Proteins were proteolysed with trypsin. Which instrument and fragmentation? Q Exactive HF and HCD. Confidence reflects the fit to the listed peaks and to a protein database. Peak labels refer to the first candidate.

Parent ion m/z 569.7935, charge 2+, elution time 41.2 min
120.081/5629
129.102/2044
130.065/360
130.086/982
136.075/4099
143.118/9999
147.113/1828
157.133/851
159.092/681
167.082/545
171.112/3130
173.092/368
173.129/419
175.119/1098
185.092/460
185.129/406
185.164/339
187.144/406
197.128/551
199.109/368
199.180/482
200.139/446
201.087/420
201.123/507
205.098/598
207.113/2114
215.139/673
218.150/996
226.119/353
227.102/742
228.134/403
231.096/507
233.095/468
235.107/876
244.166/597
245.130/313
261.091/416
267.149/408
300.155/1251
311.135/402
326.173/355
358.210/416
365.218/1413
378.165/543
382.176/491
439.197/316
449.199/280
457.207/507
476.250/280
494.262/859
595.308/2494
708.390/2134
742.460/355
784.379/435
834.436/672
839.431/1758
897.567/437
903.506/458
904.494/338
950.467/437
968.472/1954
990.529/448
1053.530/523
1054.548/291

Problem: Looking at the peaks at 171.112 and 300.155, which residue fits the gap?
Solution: The difference is 129.043, which corresponds to glutamate (E), residue mass 129.043.

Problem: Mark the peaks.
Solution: 120.081 (imm(F)); 129.102 (y1-H2O); 130.086 (y1-NH3); 143.118 (a2); 147.113 (y1); 171.112 (b2); 187.144 (int(LT-CO)); 197.128 (int(LT-H2O)); 200.139 (y2-H2O); 201.123 (y2-NH3); 215.139 (int(LT)); 218.150 (y2); 231.096 (int(TE)); 233.095 (int(EM-CO)); 245.130 (int(ML)); 261.091 (int(EM)); 300.155 (b3); 365.218 (y3); 378.165 (int(TEF)); 449.199 (int(TEFA)); 476.250 (y4-H2O); 494.262 (y4); 595.308 (y5); 708.390 (y6); 839.431 (y7); 950.467 (y8-H2O); 968.472 (y8)

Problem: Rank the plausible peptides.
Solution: GIEMLTEFAK 0.99

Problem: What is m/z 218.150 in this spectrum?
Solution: Ion y2 is the peak at m/z 218.150: the last 2 residues (AK), charge 1+.

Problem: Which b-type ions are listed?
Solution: b2 and b3.

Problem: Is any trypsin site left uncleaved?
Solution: The peptide contains none.